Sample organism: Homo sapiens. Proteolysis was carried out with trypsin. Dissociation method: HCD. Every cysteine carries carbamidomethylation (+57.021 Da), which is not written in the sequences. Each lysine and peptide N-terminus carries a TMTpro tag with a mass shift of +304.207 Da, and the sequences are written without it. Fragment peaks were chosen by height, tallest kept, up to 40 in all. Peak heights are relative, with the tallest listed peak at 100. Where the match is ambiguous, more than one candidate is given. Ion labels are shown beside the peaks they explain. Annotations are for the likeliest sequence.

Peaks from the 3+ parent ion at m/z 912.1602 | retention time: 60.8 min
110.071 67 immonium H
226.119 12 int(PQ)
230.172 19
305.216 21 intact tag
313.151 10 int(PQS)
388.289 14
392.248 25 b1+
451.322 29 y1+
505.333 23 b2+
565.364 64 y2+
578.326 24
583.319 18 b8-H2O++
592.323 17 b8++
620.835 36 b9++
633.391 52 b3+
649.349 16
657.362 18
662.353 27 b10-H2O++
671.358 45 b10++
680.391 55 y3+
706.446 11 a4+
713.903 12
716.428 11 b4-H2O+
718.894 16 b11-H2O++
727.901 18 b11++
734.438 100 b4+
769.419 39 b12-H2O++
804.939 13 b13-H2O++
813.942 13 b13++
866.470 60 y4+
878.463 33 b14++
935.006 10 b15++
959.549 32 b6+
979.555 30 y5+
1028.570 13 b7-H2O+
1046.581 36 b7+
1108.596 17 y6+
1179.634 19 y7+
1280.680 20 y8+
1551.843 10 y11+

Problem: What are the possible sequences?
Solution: SIQTPQSHGTLTAELWDNK (almost certain)

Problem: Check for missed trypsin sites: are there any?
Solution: None.

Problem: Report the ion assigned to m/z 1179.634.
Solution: What appears at m/z 1179.634 is y7+, namely the last 7 residues (AELWDNK), charge 1+.

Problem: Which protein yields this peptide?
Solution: Protein PRRC2C (PRRC2C, Q9Y520), residues 1977 to 1995.